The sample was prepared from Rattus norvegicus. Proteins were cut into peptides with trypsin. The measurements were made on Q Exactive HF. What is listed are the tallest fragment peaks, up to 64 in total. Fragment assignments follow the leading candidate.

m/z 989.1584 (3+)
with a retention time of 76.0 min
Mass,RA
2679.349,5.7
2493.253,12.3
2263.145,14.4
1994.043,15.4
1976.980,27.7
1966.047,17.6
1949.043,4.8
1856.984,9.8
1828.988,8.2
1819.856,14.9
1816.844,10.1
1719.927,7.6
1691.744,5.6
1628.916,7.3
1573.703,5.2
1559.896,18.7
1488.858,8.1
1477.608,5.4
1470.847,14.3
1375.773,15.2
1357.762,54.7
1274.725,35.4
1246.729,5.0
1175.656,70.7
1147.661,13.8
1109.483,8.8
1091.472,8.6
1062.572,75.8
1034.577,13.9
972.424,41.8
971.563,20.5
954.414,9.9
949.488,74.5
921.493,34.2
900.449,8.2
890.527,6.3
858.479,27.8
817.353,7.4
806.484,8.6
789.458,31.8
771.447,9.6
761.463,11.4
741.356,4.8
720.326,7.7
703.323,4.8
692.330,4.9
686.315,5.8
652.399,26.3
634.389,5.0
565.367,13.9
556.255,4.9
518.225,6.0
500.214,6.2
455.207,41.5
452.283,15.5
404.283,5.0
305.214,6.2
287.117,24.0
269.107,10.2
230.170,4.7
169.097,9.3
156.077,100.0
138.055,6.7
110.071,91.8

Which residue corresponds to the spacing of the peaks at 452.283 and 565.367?
It works out to 113.084, which fits leucine or isoleucine (L/I) (residue mass 113.084).

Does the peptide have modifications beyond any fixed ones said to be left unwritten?
Yes, the following: a TMTpro tag on the N-terminus, carbamidomethylation on C5 and carbamidomethylation on C12.

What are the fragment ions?
156.08	y1
287.12	y2
455.21	y4
556.26	y5
703.32	y6
972.42	y9
1109.48	y10
1477.61	y13
1691.74	y15
452.28	b1
565.37	b2
652.40	b3
789.46	b4
949.49	b5
1062.57	b6
1175.66	b7
1274.73	b8
1375.77	b9
1488.86	b10
1559.90	b11
1719.93	b12
1856.98	b13
1994.04	b14
2263.15	b17
2679.35	b21
269.11	y2-H2O
954.41	y9-H2O
1091.47	y10-H2O
634.39	b3-H2O
771.45	b4-H2O
1357.76	b9-H2O
1470.85	b10-H2O
2493.25	b19-H2O
761.46	a4
921.49	a5
1034.58	a6
1147.66	a7
1246.73	a8
1828.99	a13
1966.05	a14
169.10	internal-PA
518.23	internal-PGDFT
110.07	imm(H)
305.21	whole tag

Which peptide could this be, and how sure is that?
[TMTpro]-FLSHC[Carbamidomethyl]LLVTLAC[Carbamidomethyl]HHPGDFTPAMH
Est. probability: 0.99

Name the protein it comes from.
Hemoglobin subunit alpha-1/2 (Hba1, P01946), residues 101 to 123 (not unique: other genes encoding it, 4).

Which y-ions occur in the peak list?
y1, y2, y4, y5, y6, y9, y10, y13 and y15.

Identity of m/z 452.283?
Identity of m/z 452.283: b1 - the first residue (F), charge 1+.